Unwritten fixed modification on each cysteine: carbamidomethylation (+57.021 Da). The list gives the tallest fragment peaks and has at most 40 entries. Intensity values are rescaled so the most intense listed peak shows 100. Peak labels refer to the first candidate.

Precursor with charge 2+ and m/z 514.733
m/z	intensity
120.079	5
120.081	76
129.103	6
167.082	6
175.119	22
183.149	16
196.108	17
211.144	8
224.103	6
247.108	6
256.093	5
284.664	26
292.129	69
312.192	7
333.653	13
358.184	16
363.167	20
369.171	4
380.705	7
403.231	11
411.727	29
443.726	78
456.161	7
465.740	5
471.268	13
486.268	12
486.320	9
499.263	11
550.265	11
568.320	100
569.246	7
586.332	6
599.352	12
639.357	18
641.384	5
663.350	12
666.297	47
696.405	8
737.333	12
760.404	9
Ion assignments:
- 175.12: y(1) +R
- 456.16: y(4) +GGS[Phospho]
- 569.25: y(5) +I
- 666.30: y(6) +P
- 333.65: y(6)^2
- 737.33: y(7) +A
- 369.17: y(7)^2
- 292.13: b(3) +SGF
- 363.17: b(4) +A
- 358.18: y(4)-H3PO4
- 471.27: y(5)-H3PO4
- 568.32: y(6)-H3PO4
- 284.66: y(6)-H3PO4^2
- 639.36: y(7)-H3PO4
- 465.74: precursor-H3PO4^2
- 183.15: int(PI-CO)
- 211.14: int(PI)
- 120.08: immonium F
Candidate: SGFAPIGGS[Phospho]R
Estimated probability: 99%
PTMs: phosphorylation on S9
Calculated monoisotopic mass: 1027.4488 Da
Intensity explained: 63%
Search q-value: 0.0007
From protein: Type II inositol 1,4,5-trisphosphate 5-phosphatase (Inpp5b, Q8K337)
Residues: 170-179
Measured neutral mass: 1027.451 Da
Residues the ladder does not order: S1-F3, G7-S9

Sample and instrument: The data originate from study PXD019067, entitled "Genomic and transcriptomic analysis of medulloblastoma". Sample source (organism): Mus musculus. Proteins were digested with trypsin. Tandem mass spectra were obtained on LTQ Orbitrap Elite.